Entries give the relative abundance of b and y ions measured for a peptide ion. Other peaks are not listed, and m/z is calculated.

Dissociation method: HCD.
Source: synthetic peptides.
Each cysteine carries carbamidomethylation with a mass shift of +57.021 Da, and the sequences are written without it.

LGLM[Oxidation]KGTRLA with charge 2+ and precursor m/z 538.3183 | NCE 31
171.1128 15 b2
284.1969 31 b3
396.7234 33 y7(2+)
431.2323 16 b4
453.2655 21 y8(2+)
481.7762 62 y9(2+)
517.3093 100 y5
645.4042 75 y6
792.4396 24 y7

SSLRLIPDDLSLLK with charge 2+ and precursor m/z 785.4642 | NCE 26
147.1128 50 y1
260.1969 65 y2
373.2809 20 y3
444.2565 5 b4
460.3130 21 y4
499.2693 5 b9(2+)
555.8113 13 b10(2+)
557.3406 3 b5
573.3970 86 y5
599.3273 39 b11(2+)
655.8694 19 b12(2+)
670.4246 74 b6
688.4240 41 y6
712.4114 16 b13(2+)
882.5043 48 b8
900.5037 62 y8
997.5313 100 b9
1013.5878 8 y9
1110.6154 17 b10
1126.6718 10 y10
1197.6473 41 b11
1310.7314 79 b12
1395.8569 5 y12
1423.8156 53 b13

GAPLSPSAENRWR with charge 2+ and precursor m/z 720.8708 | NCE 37
129.0659 6 b2
175.1190 43 y1
226.1186 51 b3
361.1983 8 y2
426.2347 7 b5
508.2570 29 y8(2+)
551.7731 34 y9(2+)
631.3423 11 y4
656.8415 100 y11(2+)
692.3600 6 y12(2+)
918.4540 8 y7
1015.5068 41 y8
1102.5388 27 y9
1215.6229 6 y10

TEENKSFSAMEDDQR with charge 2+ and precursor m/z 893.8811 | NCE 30
175.1190 8 y1
231.0975 19 b2
303.1775 51 y2
360.1401 10 b3
418.2045 14 y3
474.1831 9 b4
533.2314 9 y4
602.2780 8 b5
657.2932 15 y11(2+)
662.2740 10 y5
689.3101 17 b6
714.3146 18 y12(2+)
778.8359 22 y13(2+)
793.3145 15 y6
836.3785 7 b7
843.3572 3 y14(2+)
864.3516 22 y7
951.3836 48 y8
1098.4520 51 y9
1125.4882 3 b10
1185.4841 100 y10
1313.5791 11 y11
1369.5576 3 b12
1427.6219 6 y12
1484.5846 9 b13
1556.6646 3 y13

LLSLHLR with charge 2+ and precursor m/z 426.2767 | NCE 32
175.1190 9 y1
227.1754 10 b2
269.6766 4 y4(2+)
288.2030 6 y2
313.1927 12 y5(2+)
314.2074 3 b3
369.7347 9 y6(2+)
425.2619 17 y3
538.3460 12 y4
564.3504 1 b5
625.3780 100 y5
738.4621 22 y6

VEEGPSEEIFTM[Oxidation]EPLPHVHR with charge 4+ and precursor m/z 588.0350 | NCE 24
175.1190 3 y1
229.1183 15 b2
274.6562 1 y4(2+)
312.1779 4 y2
323.1826 4 y5(2+)
358.1609 4 b3
377.8625 1 y9(3+)
379.7246 1 y6(2+)
411.2463 2 y3
411.5450 7 y10(3+)
415.1823 3 b4
428.2510 10 y7(2+)
460.5678 18 y11(3+)
492.7723 3 y8(2+)
498.2625 5 y12(3+)
512.2351 1 b5
541.2767 1 y13(3+)
548.3052 1 y4
566.2900 20 y9(2+)
584.2909 2 y14(3+)
599.2672 3 b6
616.8138 49 y10(2+)
645.3580 9 y5
645.6525 4 y16(3+)
664.6597 4 y17(3+)
690.3481 100 y11(2+)
707.6738 2 y18(3+)
728.3098 9 b7
746.8901 17 y12(2+)
758.4420 1 y6
811.4114 10 y13(2+)
855.4948 8 y7
857.3523 37 b8
875.9327 2 y14(2+)
919.4487 1 y15(2+)
967.9751 1 y16(2+)
970.4364 12 b9
984.5374 2 y8
996.4858 1 y17(2+)
1117.5048 2 b10

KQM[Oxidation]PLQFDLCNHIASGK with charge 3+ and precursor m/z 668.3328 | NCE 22
147.1128 9 y1
291.1663 16 y3
362.2034 41 y4
371.6995 10 b6(2+)
475.2875 14 y5
500.2556 100 y9(2+)
557.7691 14 y10(2+)
559.2892 12 b9(2+)
614.3331 11 b5
631.3033 39 y11(2+)
726.3893 18 y7
742.3916 33 b6
764.8554 34 b12(2+)
800.4011 86 y14(2+)
821.3975 52 b13(2+)
856.9160 35 b14(2+)
873.9188 52 y15(2+)
886.4200 54 y8
900.4320 17 b15(2+)
928.9427 36 b16(2+)
937.9480 84 y16(2+)
1004.4870 69 b8

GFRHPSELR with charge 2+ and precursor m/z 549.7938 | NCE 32
175.1190 37 y1
205.0972 6 b2
288.2030 100 y2
361.1983 44 b3
369.6983 14 y6(2+)
406.1959 7 b7(2+)
447.7488 6 y7(2+)
462.7379 7 b8(2+)
498.2572 16 b4
504.2776 3 y4
601.3304 50 y5
682.3420 5 b6
738.3893 54 y6
811.3846 77 b7
924.4686 21 b8